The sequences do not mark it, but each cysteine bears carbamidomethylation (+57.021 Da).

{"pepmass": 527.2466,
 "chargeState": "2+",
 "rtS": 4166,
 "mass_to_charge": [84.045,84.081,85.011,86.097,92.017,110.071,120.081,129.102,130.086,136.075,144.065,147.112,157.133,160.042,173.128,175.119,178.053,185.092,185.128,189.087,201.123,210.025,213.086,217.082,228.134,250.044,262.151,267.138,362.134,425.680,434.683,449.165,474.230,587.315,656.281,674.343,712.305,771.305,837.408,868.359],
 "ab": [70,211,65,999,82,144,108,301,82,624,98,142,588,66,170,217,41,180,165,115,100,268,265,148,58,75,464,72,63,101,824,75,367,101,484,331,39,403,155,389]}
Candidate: DTYSLPDSR, almost certain, 99%
Molecular formula: C44H68N12O18; Monoisotopic mass: 1052.4775 Da; Mass error: +1.1 ppm; Bond coverage: 6 of 8; Protein match: Laminin subunit gamma-1 (LanB2, P15215); Residues: 197-205; Residues the ladder does not order: D1-T2, P6-D7
Assigned peaks: {"86.097": "L/I immonium", "136.075": "Y immonium", "175.119": "y1", "189.087": "a2", "217.082": "b2", "262.151": "y2", "362.134": "b3-18", "449.165": "b4-18", "474.230": "y4", "587.315": "y5", "674.343": "y6", "837.408": "y7"}

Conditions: Derived from Drosophila melanogaster. Co-immunoprecipitation mass spectrometry was used to find endogenous interactors of the Drosophila adiponectin receptor (AdipoR). Myc-tagged AdipoR was pulled down with anti-Myc beads from larvae that express it ubiquitously. Wild-type larvae and larvae expressing an unrelated Myc-tagged seven-pass membrane protein (Smo-myc) served as negative controls, and co-expression with human adiponectin served as a positive control, each in triplicate. The sample: material: whole larvae lysate; extract: anti-Myc immunoprecipitation. Protease used: trypsin. The peptides were measured on Q Exactive.